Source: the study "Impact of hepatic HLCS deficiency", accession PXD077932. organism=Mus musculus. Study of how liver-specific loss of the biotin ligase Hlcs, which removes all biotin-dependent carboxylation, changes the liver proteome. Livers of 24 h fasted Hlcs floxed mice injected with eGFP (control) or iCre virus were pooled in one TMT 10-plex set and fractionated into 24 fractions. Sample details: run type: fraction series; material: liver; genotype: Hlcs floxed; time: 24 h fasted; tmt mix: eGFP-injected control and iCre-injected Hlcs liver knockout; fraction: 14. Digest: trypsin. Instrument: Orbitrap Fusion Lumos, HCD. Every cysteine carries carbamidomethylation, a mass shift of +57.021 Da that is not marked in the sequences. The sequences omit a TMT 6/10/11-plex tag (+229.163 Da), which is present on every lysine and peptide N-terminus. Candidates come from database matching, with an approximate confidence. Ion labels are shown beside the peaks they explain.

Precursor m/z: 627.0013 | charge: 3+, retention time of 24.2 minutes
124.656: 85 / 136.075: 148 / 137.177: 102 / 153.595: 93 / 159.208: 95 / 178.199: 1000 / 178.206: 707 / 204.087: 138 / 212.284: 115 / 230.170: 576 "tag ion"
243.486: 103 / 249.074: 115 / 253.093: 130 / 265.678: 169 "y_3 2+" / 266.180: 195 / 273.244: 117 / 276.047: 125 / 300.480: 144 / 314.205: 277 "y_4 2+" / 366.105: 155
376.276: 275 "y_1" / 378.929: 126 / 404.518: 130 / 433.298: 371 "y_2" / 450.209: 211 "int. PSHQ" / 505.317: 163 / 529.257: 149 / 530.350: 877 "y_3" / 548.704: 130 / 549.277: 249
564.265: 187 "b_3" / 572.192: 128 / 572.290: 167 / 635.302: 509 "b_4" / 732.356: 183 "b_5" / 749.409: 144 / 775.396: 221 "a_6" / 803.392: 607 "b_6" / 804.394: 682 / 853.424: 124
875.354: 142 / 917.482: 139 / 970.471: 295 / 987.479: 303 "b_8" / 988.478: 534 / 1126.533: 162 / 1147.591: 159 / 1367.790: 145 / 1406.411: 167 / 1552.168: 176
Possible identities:
* SCSAPAPSHQPPGK [99%]
Modified residues: only the fixed ones
Molecular formula: C75[13C]8H133N21[15N]2O24S
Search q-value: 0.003